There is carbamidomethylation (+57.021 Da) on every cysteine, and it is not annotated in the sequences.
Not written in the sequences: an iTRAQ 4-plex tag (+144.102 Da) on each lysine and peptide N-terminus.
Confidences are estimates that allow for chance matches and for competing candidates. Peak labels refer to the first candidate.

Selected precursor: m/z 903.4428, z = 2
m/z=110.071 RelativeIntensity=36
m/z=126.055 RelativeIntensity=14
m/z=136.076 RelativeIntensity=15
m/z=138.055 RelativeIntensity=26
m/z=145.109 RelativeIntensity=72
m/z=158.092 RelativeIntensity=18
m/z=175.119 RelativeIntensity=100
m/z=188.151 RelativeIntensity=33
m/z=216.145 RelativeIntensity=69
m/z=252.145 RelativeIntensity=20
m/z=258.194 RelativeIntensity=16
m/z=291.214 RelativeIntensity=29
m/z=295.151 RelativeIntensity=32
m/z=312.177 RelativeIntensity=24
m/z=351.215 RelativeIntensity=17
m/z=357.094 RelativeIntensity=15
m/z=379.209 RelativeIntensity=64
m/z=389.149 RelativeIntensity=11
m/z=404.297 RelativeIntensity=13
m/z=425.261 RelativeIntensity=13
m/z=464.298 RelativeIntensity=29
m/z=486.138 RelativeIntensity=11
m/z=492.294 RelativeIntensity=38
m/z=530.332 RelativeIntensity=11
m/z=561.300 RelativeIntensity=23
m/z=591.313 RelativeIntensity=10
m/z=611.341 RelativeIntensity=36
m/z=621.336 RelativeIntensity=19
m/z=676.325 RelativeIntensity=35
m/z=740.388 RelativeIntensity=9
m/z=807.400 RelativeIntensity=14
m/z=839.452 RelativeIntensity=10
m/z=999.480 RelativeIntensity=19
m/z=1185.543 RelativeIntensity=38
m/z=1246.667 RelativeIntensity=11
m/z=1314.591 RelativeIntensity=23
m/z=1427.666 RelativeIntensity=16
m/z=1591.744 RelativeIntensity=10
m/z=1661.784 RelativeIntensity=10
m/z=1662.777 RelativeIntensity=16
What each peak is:
175.12: y1+
145.11: whole tag
216.15: b1+
379.21: b2+
1185.54: y9+
492.29: b3+
110.07: imm(H)
611.34: y4+
188.15: a1+
295.15: y2-NH3+
464.30: a3+
312.18: y2+
1314.59: y10+
621.34: b4+
999.48: y7+
158.09: y1-NH3+
351.22: a2+
1427.67: y11+
136.08: imm(Y)
807.40: b6+
425.26: y3+
389.15: int(ECV)
839.45: y6+
740.39: y5+
Shortlist:
  AYLEGECVEWLHR (high, 99%)
PTMs: only the fixed ones
Precursor mass error: +1.2 ppm
Intensity explained: 74%
Cleavages seen: 11 of 12
Order not fixed by the main ion series: G5-E6

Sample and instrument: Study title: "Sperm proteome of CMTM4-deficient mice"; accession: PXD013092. Sample organism: Mus musculus. Experimental condition: material: sperm; itraq mix: Cmtm4 knockout and wild type. Proteolysis: trypsin. Instrument for these spectra: Q Exactive.